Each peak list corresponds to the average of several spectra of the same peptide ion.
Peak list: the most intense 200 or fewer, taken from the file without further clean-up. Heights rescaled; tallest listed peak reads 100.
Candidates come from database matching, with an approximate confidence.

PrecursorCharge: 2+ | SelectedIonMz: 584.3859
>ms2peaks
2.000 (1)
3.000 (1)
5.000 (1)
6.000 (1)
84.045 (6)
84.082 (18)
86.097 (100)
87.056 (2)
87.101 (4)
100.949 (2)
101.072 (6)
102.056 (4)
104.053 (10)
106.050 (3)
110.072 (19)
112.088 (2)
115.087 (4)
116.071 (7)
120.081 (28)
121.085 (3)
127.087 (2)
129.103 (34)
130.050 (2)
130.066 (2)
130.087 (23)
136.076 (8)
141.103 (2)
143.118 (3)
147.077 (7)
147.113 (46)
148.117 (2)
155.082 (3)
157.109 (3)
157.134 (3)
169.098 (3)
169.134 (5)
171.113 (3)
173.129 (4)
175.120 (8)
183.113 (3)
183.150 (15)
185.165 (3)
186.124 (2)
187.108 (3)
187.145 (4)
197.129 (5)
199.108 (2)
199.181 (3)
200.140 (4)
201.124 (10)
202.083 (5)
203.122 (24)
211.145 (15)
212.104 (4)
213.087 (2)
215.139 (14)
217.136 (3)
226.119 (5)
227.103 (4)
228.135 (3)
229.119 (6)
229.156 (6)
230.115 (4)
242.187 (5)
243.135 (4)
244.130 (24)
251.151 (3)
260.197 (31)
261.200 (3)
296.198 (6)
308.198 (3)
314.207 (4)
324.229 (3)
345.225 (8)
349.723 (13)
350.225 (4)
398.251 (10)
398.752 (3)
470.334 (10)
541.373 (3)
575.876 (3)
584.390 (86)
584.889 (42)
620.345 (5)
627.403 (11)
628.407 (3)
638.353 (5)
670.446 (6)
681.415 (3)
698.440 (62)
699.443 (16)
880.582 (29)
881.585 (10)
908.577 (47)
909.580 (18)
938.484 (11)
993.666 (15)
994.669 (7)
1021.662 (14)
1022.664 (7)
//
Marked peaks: 147.113 y1 +K, 260.197 y2 +I, 470.334 y4 +PI, 541.373 y5 +A, 627.403 b5, 314.207 b5²⁺, 698.440 b6 +A, 349.723 b6²⁺, 398.251 b7²⁺ +P, 908.577 b8 +I, 1021.662 b9 +I, 129.103 y1-H2O, 130.087 y1-NH3, 242.187 y2-H2O, 681.415 b6-NH3, 670.446 a6, 880.582 a8, 993.666 a9, 575.876 precursor-NH3²⁺, 584.390 precursor²⁺, 141.103 int(AP-CO), 169.098 int(AP), 183.150 int(PI-CO), 211.145 int(PI), 324.229 int(PII), 84.082 immonium K-NH3, 86.097 immonium L/I, 104.053 immonium M, 112.088 immonium R-NH3, 87.101 immonium L/I M+1, 148.117 y1 M+1, 261.200 y2 M+1, 350.225 b6²⁺ M+1, 398.752 b7²⁺ M+1, 584.889 precursor²⁺ M+1, 628.407 b5 M+1, 699.443 b6 M+1, 881.585 a8 M+1, 909.580 b8 M+1, 994.669 a9 M+1, 1022.664 b9 M+1
Assignment: RLMLLAPIIK, probability 0.99
Explained intensity: 70% | Stretches of unproven order: R1-L5

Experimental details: The material is from Escherichia coli. Dissociation method: HCD.